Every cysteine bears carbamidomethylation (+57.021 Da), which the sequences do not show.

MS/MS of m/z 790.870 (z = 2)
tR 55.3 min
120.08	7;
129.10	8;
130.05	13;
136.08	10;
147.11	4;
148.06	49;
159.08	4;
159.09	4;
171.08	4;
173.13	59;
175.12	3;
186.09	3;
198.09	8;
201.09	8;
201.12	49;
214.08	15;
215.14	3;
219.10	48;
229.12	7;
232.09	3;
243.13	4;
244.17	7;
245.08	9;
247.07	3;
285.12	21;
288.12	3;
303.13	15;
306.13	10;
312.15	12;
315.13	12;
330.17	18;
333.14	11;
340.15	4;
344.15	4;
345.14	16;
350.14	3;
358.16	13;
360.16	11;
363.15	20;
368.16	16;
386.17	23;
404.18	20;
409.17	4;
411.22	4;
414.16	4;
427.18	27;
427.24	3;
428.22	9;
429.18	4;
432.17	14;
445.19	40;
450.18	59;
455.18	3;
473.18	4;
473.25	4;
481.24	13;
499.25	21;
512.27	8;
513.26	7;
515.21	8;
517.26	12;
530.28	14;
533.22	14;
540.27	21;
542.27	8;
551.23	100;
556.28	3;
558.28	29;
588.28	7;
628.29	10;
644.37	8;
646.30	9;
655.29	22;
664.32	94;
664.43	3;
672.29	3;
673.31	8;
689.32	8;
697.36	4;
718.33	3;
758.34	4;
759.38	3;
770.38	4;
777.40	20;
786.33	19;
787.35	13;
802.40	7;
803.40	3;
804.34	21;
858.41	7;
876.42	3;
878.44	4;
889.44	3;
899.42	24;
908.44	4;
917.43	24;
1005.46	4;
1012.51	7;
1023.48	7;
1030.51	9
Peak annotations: 148.06 is y1, 219.10 is y2, 306.13 is y3, 363.15 is y4, 450.18 is y5, 551.23 is y6, 664.32 is y7, 777.40 is y8, 908.44 is y9, 201.12 is b2, 330.17 is b3, 445.19 is b4, 558.28 is b5, 804.34 is b7, 917.43 is b8, 1030.51 is b9, 130.05 is y1-H2O, 201.09 is y2-H2O, 288.12 is y3-H2O, 345.14 is y4-H2O, 432.17 is y5-H2O, 533.22 is y6-H2O, 646.30 is y7-H2O, 759.38 is y8-H2O, 1005.46 is y10-H2O, 312.15 is b3-H2O, 427.18 is b4-H2O, 540.27 is b5-H2O, 655.29 is b6-H2O, 786.33 is b7-H2O, 899.42 is b8-H2O, 1012.51 is b9-H2O, 173.13 is a2, 530.28 is a5, 889.44 is a8, 159.08 is int(SA), 214.08 is int(SGS-H2O), 215.14 is int(LT), 229.12 is int(DI), 232.09 is int(SGS), 243.13 is int(LE), 245.08 is int(ED), 247.07 is int(DM), 303.13 is int(SGSA), 333.14 is int(TSGS), 340.15 is int(LED-H2O), 344.15 is int(DID), 358.16 is int(LED), 360.16 is int(IDM), 473.18 is int(EDID), 473.25 is int(IDML)
Peptide: SLEDIDMLLTSGSAE
Match confidence: very high
PTMs: none
Chemical formula: C65H109N15O28S
Theoretical neutral mass: 1579.7287 Da
Source protein: Outer dynein arm-docking complex subunit 4 (ODAD4, Q96NG3)
Taxon: Homo sapiens
Neutral mass: 1579.725 Da

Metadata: Organism of origin: Homo sapiens. How were the ions fragmented? By HCD.